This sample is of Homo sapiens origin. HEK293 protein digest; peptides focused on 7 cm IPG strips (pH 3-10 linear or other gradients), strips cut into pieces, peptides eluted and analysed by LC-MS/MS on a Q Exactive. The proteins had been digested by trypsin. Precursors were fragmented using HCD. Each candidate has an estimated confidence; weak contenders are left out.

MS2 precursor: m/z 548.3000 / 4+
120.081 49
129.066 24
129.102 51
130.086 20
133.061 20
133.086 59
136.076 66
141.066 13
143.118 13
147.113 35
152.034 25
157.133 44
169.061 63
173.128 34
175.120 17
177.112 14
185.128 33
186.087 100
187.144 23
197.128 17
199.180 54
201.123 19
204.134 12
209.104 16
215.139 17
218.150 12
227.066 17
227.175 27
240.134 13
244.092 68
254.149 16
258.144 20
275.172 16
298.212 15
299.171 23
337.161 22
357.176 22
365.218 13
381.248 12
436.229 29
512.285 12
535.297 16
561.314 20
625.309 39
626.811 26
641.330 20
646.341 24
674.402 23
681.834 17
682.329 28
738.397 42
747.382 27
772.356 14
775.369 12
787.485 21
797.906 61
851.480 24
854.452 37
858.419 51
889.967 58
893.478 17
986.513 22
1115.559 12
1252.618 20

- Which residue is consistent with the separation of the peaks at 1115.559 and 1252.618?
  Peak-to-peak difference 137.059; matches histidine (H), residue mass 137.059.

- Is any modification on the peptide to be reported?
  No, none to report.

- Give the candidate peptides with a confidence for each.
  GQLLALTIQHEKPDLEEQK (0.99)

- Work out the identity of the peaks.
  y1	147.113
y2	275.172
y5	646.341
y7	858.419
y8	986.513
y9	1115.559
y10	1252.618
y10²⁺	626.811
y12²⁺	747.382
y13²⁺	797.906
y14²⁺	854.452
y15²⁺	889.967
b2	186.087
b3	299.171
y1-H2O	129.102
y1-NH3	130.086
y2-NH3	258.144
y11-H2O²⁺	681.834
y11-NH3²⁺	682.329
b2-NH3	169.061
internal LLA	298.212